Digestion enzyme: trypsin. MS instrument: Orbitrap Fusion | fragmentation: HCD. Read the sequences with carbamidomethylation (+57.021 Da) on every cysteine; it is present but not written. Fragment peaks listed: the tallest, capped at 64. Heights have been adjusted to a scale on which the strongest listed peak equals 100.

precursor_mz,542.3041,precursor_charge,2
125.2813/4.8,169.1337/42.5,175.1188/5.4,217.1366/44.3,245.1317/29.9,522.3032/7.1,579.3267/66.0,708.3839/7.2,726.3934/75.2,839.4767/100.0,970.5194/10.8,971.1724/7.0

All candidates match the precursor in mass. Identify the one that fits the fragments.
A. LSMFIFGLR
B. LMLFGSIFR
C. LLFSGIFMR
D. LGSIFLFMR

B

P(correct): 99%
Marked peaks: 175.1188 is y1, 217.1366 is a2, 245.1317 is b2, 522.3032 is y4, 579.3267 is y5, 708.3839 is y6-H2O, 726.3934 is y6, 839.4767 is y7, 970.5194 is y8